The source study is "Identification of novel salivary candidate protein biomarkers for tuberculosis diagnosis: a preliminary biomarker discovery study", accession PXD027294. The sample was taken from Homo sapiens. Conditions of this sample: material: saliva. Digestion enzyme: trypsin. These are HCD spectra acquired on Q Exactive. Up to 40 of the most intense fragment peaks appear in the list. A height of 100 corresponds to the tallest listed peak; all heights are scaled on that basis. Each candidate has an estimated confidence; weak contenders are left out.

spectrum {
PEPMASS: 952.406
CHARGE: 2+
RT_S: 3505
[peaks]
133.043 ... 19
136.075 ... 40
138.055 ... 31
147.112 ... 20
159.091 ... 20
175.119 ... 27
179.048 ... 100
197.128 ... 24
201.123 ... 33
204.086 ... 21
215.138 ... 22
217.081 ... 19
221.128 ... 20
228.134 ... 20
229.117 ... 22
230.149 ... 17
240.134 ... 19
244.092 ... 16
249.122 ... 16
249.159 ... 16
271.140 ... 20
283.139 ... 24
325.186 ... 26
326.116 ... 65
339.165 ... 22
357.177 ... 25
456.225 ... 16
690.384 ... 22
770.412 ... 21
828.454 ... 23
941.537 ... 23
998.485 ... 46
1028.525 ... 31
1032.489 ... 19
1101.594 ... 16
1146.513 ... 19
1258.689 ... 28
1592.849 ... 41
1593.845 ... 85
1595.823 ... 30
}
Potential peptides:
  TDTKPVQMMNMEATFC(cam) 90%
Elemental formula: C78H126N20O27S4 | Calculated monoisotopic mass: 1902.7984 Da | Cleavages seen: 6 of 15 | Protein match: Serpin B5 (SERPINB5, P36952) | Taxon: Homo sapiens | Cleavage: one end was not made by the enzyme
Fragment annotation: y1 at 179.048 | y2 at 326.116 | b2 at 217.081 | b7 at 770.412 | b9 at 1032.489 | b10 at 1146.513 | PVQ internal at 325.186 | PVQM internal at 456.225 | immonium C(cam) at 133.043